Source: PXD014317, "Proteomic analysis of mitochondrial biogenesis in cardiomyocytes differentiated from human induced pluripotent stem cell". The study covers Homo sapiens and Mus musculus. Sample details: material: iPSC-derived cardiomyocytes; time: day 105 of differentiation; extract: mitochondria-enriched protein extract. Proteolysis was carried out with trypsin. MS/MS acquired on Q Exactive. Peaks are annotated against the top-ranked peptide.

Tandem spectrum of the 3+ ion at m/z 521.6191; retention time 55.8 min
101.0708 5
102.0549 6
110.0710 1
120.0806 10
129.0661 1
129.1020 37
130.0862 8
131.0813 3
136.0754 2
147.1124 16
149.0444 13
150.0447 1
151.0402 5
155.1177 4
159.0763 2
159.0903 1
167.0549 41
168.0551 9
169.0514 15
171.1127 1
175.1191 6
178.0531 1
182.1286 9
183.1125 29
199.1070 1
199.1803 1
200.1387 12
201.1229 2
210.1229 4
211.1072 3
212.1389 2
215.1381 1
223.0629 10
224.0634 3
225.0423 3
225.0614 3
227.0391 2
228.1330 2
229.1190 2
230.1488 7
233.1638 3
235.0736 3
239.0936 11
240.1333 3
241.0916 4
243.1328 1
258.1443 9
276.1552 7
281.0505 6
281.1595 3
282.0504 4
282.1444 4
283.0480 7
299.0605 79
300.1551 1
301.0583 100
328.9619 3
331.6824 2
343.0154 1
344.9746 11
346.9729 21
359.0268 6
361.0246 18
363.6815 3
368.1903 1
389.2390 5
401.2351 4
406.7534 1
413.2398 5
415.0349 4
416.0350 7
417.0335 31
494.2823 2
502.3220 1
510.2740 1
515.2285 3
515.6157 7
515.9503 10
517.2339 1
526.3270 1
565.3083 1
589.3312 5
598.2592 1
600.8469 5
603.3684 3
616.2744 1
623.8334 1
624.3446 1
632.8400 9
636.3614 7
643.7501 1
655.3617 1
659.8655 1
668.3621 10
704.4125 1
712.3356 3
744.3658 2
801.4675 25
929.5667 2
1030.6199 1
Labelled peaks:
y1 +K 147.1124
y2 +E 276.1552
y3 +I 389.2390
y4 +I 502.3220
y5 +T 603.3684
y6 +T 704.4125
y7 +P 801.4675
y7^2 401.2351
y8 +K 929.5667
y9 +T 1030.6199
y10^2 +M(ox) 589.3312
y11^2 +S 632.8400
y12^2 +A 668.3621
b2 +QV 228.1330
y1-H2O 129.1020
y1-NH3 130.0862
y2-H2O 258.1443
y11-CH4SO^2 600.8469
y11-H2O^2 623.8334
y12-CH4SO^2 636.3614
b2-H2O 210.1229
b2-NH3 211.1072
b3-H2O 281.1595
b3-NH3 282.1444
b4-H2O 368.1903
b5-H2O 515.2285
b6-H2O 616.2744
b7-H2O 744.3658
a1 101.0708
a2 200.1387
parent-H2O^3 515.6157
parent-NH3^3 515.9503
int. PTT 300.1551
int. PTTI 413.2398
int. PTTIIE 655.3617
imm(E) 102.0549
Match: QVASM(ox)TKPTTIIEK
How sure: 99%
Other contenders: n/a
Formula: C67H119N17O23S
Mass error: -2.0 ppm
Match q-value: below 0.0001
Precursor neutral mass: 1561.835 Da
Residues whose order the peaks leave open: Q1-V2